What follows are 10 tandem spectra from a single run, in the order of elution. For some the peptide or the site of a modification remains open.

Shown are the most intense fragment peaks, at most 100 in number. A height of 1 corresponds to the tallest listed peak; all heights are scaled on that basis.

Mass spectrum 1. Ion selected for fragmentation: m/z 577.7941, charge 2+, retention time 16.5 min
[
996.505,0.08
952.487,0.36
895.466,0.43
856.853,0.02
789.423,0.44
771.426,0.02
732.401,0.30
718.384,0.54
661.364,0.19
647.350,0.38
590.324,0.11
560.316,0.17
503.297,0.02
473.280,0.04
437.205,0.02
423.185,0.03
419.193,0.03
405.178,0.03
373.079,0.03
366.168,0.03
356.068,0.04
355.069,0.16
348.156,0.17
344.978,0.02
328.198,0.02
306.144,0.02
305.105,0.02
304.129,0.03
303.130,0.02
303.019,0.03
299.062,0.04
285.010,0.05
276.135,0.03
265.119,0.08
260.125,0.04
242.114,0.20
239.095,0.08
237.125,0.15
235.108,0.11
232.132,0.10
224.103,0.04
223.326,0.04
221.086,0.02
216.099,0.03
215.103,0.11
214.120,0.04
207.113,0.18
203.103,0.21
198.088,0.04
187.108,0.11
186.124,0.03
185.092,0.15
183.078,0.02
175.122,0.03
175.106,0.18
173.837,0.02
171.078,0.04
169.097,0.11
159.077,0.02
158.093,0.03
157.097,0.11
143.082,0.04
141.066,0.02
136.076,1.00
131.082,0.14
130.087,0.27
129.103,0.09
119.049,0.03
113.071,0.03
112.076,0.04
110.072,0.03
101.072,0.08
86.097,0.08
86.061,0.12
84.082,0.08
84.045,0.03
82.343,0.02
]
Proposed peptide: no peptide assigned

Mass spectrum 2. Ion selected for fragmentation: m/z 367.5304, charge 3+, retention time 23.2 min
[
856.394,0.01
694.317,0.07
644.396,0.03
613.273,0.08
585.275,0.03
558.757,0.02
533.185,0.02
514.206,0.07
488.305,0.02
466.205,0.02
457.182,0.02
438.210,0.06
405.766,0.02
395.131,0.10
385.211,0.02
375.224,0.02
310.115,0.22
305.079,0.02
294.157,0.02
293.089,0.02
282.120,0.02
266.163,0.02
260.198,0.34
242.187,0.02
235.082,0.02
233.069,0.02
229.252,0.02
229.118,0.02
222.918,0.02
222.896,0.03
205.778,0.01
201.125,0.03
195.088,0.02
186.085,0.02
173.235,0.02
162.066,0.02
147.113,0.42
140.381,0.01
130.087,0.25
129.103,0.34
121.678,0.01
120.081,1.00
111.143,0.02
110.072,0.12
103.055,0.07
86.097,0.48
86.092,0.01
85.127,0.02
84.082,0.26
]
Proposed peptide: (cam)-FDHGVLDIK (35%) or FDH(cam)GVLDIK (25%) or FD(cam)HGVLDIK (15%)
The peaks do not settle the modification site.
Annotated peaks, taking the likeliest candidate: F immonium = 120.081 | L/I immonium = 86.097 | y1 = 147.113 | y1-H2O = 129.103 | y2 = 260.198 | K-NH3 immonium = 84.082 | y1-NH3 = 130.087 | DHG internal = 310.115 | H immonium = 110.072 | b5 = 613.273 | b4 = 514.206 | LD-CO internal = 201.125 | a5 = 585.275 | y6 = 644.396 | y2-H2O = 242.187 | y4 = 488.305 | b3 = 457.182 | y3 = 375.224 | HG internal = 195.088 | GVLD internal = 385.211 | LD internal = 229.118 | HGV internal = 294.157

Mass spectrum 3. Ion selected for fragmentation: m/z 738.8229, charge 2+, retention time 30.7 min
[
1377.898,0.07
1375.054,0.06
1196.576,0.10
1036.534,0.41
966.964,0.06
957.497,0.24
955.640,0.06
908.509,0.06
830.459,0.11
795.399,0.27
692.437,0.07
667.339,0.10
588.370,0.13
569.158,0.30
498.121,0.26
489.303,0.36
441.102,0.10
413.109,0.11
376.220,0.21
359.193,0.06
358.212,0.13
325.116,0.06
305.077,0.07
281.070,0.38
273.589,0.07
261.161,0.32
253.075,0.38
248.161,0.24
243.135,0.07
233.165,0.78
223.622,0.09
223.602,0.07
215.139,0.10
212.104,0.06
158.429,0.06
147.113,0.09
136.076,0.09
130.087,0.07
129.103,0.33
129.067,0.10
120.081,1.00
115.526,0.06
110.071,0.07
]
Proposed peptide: C(pyrocam)HC(cam)GAIQYELSR (75%)
Annotated peaks: y9 = 1036.534 | b2 = 281.070 | a2 = 253.075 | b5 = 569.158 | y6 = 795.399 | b4 = 498.121 | y3-NH3 = 358.212 | a3 = 413.109 | y5 = 667.339 | y10 = 1196.576 | b3 = 441.102 | Y immonium = 136.076 | H immonium = 110.071

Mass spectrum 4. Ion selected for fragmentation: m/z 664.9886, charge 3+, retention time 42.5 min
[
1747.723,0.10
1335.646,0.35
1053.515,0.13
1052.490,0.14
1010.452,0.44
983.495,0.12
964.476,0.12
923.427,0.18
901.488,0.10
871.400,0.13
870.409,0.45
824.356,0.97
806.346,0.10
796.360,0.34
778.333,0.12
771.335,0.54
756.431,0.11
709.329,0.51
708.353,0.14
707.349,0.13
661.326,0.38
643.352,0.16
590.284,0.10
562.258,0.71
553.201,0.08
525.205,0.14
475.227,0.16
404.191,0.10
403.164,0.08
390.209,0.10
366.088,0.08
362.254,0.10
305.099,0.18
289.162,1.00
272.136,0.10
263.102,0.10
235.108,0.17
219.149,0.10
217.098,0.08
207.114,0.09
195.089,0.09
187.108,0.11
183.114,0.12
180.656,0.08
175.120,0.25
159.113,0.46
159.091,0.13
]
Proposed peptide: FVGHTNDVLSVS(fo)FSADNR (90%)
Modified residues: formylation on S12 | Calculated monoisotopic mass: 1991.9337 Da | Share of listed intensity explained: 68% | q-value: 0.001
Annotated peaks: y2 = 289.162 | y7 = 824.356 | y5 = 562.258 | b7 = 771.335 | y6 = 709.329 | SV-CO internal = 159.113 | b8 = 870.409 | y9 = 1010.452 | y1 = 175.120 | y8 = 923.427 | FS internal = 235.108 | y4 = 475.227 | b13-H2O^2+ = 707.349 | b10-NH3 = 1053.515 | b9 = 983.495 | SV internal = 187.108 | y3 = 404.191 | y2-NH3 = 272.136 | y7-H2O = 806.346 | a2 = 219.149 | S(fo)F internal = 263.102 | FS-CO internal = 207.114 | GH internal = 195.089 | FS-H2O internal = 217.098

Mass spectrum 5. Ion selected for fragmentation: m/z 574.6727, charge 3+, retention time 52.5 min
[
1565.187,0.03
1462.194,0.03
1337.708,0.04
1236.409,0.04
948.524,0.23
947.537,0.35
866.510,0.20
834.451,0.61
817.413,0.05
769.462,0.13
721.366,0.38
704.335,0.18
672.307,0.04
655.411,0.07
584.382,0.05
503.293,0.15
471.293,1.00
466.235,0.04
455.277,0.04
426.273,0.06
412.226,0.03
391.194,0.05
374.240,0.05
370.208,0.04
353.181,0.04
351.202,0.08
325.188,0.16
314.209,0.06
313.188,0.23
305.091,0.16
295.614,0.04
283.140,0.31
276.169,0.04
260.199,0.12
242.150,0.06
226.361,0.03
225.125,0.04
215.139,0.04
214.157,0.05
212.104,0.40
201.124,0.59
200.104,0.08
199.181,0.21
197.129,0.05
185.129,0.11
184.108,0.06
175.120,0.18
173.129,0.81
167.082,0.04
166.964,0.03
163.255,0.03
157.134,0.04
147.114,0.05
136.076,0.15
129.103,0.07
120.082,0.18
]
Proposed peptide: IAQIQSTLPNAIPNLK at M+1 (99%)
Modified residues: none | Calculated monoisotopic mass: 1719.9883 Da | Share of listed intensity explained: 32% | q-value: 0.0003
Annotated peaks: y4 = 471.293 | PNA internal = 283.140 | b3 = 313.188 | y8 = 866.510 | LPN internal = 325.188 | y7 = 769.462 | y2 = 260.199 | b2 = 185.129 | y6 = 655.411 | y1-H2O = 129.103 | b4 = 426.273 | y1 = 147.114 | y3 = 374.240 | y5 = 584.382 | QIQ internal = 370.208 | a2 = 157.134

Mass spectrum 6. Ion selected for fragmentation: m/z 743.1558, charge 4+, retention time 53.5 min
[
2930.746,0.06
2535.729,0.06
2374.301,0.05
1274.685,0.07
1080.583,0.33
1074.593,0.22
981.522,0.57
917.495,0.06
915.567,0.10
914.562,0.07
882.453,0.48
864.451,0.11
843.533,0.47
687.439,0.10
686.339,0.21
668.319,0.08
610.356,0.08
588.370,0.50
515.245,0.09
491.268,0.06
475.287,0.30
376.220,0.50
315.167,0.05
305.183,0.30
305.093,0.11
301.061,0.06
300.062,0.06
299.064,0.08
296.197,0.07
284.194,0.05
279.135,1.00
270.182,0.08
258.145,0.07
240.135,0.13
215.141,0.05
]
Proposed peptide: ELEKGEPVVVVAEGKEEAC(cam)AVGVLVAGTK at M+2 (90%)
Modified residues: carbamidomethylation on C19 | Calculated monoisotopic mass: 2966.5634 Da | Share of listed intensity explained: 75% | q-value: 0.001
Annotated peaks: b9 = 981.522 | y4 = 376.220 | y6 = 588.370 | b8 = 882.453 | y9 = 843.533 | b10 = 1080.583 | y3 = 305.183 | y5 = 475.287 | y11 = 1074.593 | b6 = 686.339 | EK-H2O internal = 240.135 | b8-H2O = 864.451 | y10 13C = 915.567 | y7 = 687.439 | b6-H2O = 668.319 | VVA internal = 270.182 | PVV internal = 296.197 | EK internal = 258.145 | y10 = 914.562 | y13 = 1274.685 | b9^2+ = 491.268 | LVA internal = 284.194 | EKG internal = 315.167 | a2 = 215.141

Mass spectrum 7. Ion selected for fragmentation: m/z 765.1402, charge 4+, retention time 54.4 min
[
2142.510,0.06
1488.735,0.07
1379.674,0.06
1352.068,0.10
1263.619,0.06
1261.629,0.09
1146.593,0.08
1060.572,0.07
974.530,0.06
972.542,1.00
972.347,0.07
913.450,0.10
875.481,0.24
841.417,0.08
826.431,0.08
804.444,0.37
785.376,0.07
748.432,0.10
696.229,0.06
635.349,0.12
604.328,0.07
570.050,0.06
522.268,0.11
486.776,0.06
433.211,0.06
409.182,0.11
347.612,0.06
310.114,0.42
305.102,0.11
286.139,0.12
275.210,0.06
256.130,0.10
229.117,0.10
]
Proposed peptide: GHDVLLLSAHGYDVFGLDSSPASLEEAKK at M+2 (90%)
Modified residues: none | Calculated monoisotopic mass: 3054.5298 Da | Share of listed intensity explained: 75% | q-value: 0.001
Annotated peaks: y9 = 972.542 | b3 = 310.114 | y7 = 804.444 | y8 = 875.481 | GLD internal = 286.139 | b6 = 635.349 | b5 = 522.268 | b4 = 409.182 | LD internal = 229.117 | b7 = 748.432 | SPA internal = 256.130 | y12 = 1261.629 | b16^2+ = 841.417 | y11 = 1146.593 | y5 = 604.328 | y2 = 275.210 | FGLD internal = 433.211 | y9^2+ = 486.776

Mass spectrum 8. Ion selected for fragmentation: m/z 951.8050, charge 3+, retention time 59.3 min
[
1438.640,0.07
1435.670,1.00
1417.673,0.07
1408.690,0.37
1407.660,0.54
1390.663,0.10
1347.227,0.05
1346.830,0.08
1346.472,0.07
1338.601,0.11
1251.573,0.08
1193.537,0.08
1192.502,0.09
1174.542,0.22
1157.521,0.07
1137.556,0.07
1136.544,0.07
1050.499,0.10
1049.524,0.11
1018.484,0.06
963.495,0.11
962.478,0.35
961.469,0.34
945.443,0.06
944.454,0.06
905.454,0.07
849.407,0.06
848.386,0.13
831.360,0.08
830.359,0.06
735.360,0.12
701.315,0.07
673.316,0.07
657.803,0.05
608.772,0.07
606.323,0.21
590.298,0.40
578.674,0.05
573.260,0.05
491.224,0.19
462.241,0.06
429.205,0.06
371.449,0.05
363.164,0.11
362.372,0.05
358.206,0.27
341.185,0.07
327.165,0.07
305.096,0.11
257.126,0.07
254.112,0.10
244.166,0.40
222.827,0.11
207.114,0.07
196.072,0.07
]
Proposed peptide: YAQQVSGNIGSSLIPSS(fo)SSGGIETFNPK (65%) or YAQQVSGNIGSSLIPS(fo)SSSGGIETFNPK (10%) or YAQQVSGNIGSSLIPSSS(fo)SGGIETFNPK (10%)
The peaks do not settle the modification site.
Annotated peaks, taking the likeliest candidate: y14 = 1435.670 | y2 = 244.166 | b5 = 590.298 | y9 = 962.478 | b9 = 961.469 | y3 = 358.206 | b12-H2O = 1174.542 | y5 = 606.323 | b4 = 491.224 | b8 = 848.386 | y6 = 735.360 | y10 = 1049.524 | y13 = 1338.601 | b3 = 363.164 | b8-NH3 = 831.360 | y12 = 1251.573 | a2 = 207.114 | y3-NH3 = 341.185 | y11 13C = 1137.556 | y14-H2O = 1417.673 | QQ internal = 257.126 | y11 = 1136.544 | y8 = 905.454 | b9-NH3 = 944.454 | b8-H2O = 830.359 | b10 = 1018.484 | b5-NH3 = 573.260

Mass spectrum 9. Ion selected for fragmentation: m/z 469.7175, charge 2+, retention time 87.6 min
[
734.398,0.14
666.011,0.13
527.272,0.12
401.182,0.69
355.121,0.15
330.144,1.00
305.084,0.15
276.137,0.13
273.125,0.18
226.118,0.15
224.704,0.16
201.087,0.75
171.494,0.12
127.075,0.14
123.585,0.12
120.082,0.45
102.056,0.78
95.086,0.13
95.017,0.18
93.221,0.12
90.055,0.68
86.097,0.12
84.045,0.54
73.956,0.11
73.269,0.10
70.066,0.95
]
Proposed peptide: (fo)-FPGAFATEA (90%)
Modified residues: formylation on the N-terminus | Calculated monoisotopic mass: 937.4181 Da | Share of listed intensity explained: 76% | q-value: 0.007
Annotated peaks: b3 = 330.144 | P immonium = 70.066 | E immonium = 102.056 | y2-H2O = 201.087 | b4 = 401.182 | y1 = 90.055 | E-H2O immonium = 84.045 | F immonium = 120.082 | b2 = 273.125 | PGA internal = 226.118 | GAF internal = 276.137

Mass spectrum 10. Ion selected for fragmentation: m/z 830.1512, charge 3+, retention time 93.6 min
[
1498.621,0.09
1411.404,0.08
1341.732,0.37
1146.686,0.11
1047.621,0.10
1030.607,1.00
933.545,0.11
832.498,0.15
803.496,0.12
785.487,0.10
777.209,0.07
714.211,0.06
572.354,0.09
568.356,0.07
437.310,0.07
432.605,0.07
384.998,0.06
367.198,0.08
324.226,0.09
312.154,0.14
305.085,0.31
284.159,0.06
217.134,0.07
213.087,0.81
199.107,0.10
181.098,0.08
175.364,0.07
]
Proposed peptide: LPLIPAPTPFVPDVPTFLNLIGR at M+1 (90%)
Modified residues: none | Calculated monoisotopic mass: 2486.4301 Da | Share of listed intensity explained: 78% | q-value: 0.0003
Annotated peaks: y9 = 1030.607 | PD internal = 213.087 | y12 = 1341.732 | y7 = 832.498 | VPD internal = 312.154 | b8 = 803.496 | b11 = 1146.686 | y8 = 933.545 | PT internal = 199.107 | b10 = 1047.621 | b8-H2O = 785.487 | y5 = 572.354 | b3 = 324.226 | PT-H2O internal = 181.098 | PAPT internal = 367.198 | b4 = 437.310

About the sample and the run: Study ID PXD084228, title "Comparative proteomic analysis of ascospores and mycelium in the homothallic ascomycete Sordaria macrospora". Species: Sordaria macrospora. The study compares the proteomes of wild-type Sordaria macrospora sexual spores (ascospores) and vegetative mycelium to understand spore stress resistance. Three biological replicates per stage were analysed by label-free quantitative LC-MS after gel fractionation of each sample. The sample: genotype: wild type; medium: SWG medium. The protein sample was treated with trypsin for digestion. Acquired on Q Exactive HF with HCD.